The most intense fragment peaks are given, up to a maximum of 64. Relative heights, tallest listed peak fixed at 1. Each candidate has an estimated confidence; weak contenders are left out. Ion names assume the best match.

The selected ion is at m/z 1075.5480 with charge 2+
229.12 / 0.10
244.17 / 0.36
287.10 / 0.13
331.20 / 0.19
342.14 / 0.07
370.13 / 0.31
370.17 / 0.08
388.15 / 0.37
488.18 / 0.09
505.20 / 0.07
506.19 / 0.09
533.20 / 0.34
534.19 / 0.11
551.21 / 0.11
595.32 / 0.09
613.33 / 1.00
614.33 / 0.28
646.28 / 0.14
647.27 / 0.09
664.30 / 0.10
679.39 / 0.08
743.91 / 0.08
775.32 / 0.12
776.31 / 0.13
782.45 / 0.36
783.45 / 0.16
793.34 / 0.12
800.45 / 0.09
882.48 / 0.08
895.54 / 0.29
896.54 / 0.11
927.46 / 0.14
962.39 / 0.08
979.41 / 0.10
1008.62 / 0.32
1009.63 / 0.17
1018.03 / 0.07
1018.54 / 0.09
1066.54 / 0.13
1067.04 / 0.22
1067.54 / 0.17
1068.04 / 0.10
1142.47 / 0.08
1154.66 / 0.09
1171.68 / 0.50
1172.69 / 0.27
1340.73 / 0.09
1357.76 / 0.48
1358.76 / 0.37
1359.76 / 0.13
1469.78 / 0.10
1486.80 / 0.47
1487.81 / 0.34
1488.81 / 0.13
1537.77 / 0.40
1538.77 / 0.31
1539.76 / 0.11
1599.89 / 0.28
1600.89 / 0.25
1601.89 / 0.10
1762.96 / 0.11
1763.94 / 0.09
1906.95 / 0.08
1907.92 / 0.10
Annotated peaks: no ion series assigned
Suggested sequence: not identified

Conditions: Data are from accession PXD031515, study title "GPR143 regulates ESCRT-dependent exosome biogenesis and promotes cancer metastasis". This one is from Homo sapiens. The spectra were recorded on Q Exactive. MS2 resolution: low (0.5 m/z tolerance).